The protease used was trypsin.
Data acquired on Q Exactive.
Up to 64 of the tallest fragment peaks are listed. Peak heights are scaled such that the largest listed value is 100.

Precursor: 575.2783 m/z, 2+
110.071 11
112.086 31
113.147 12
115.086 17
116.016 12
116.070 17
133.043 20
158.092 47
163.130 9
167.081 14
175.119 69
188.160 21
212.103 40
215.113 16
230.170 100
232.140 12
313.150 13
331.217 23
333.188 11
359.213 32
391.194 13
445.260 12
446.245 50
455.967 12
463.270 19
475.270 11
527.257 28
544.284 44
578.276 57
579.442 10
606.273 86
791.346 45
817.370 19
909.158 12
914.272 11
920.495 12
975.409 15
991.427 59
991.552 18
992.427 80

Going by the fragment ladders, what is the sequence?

At charge 2+, a precursor m/z of 575.2783 gives a neutral mass of 1148.542 Da.

The y series is read from the C-terminus and starts from water plus a proton (19.018):
y1 175.119: +156.101 = R
y2 232.140: +57.021 = G
y3 333.188: +101.048 = T
y5 544.284: +211.096 = a gap (could be N + P, in either order)
y7 791.346: +247.062 = a gap (could be C(+57.02) + S, in either order)
MH+ minus the last y ion: 358.20 = E with the terminal +229.16

Take a proton (1.007) as the start and read the b series from the N-terminus:
b1 359.213: +358.206 = E with the terminal +229.16
b2 446.245: +87.032 = S
b3 606.273: +160.028 = C(+57.02)
b5 817.370: +211.097 = a gap (could be N + P, in either order)
MH+ - H2O - last b ion: 314.17 = residues not identified by this step

Partial sequence: (tmt)-ESC(cam){211.097}TGR.

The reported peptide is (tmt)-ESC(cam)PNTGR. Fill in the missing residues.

- PN: calculated 211.096, observed 211.097
Calculated mass 1148.545 Da; observed 1148.542 Da.

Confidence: 99%
Interpreted peaks: y1 (175.119); y2 (232.140); y3 (333.188); y5 (544.284); y7 (791.346); b1 (359.213); b2 (446.245); b3 (606.273); b5 (817.370); y1-NH3 (158.092); y2-NH3 (215.113); y5-NH3 (527.257); a1 (331.217); a3 (578.276); int PN (212.103); int PNT (313.150); immonium R-NH3 (112.086); immonium C(cam) (133.043); cleaved tag (230.170)